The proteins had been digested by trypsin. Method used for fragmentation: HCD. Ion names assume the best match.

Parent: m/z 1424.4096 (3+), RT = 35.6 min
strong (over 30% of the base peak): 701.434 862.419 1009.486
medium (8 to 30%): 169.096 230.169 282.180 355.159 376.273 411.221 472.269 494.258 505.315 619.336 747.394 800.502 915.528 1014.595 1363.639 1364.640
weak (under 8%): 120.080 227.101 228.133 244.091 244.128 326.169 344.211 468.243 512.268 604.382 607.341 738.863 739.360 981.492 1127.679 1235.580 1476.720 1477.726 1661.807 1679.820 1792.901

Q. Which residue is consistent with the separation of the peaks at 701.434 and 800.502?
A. They sit 99.068 apart, and that matches valine (V) (residue mass 99.068).

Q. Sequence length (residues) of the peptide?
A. The peptide is 33 residues long.

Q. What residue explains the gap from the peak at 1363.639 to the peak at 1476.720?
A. Here the gap is 113.081, a match for leucine or isoleucine (L/I) with its residue mass of 113.084.

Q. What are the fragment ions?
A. y1 +K(tmt) at 376.273, y2 +E at 505.315, y3 +V at 604.382, y4 +P at 701.434, y5 +V at 800.502, y6 +D at 915.528, y7 +V at 1014.595, y8 +I at 1127.679, b1 +(tmt)-N at 344.211, b2 +Q at 472.269, b3 +F at 619.336, b4 +Q at 747.394, b5 +D at 862.419, b6 +F at 1009.486, b8 +PE at 1235.580, b9 +Q at 1363.639, b10 +L at 1476.720, a6 at 981.492, internal-PA at 169.096, internal-PE at 227.101, internal-IN at 228.133, internal-QD at 244.091, internal-LPA at 282.180, internal-PVE at 326.169, internal-PEQ at 355.159, internal-PALE at 411.221, internal-PEQL at 468.243, internal-PALET at 512.268, Imm-F at 120.080, intact tag at 230.169, b9 isotope at 1364.640, b10 isotope at 1477.726

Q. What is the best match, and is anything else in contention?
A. (tmt)-NQFQDFPEQLTTLPALETINLEENEIVDVPVEK(tmt) (confidence 0.99)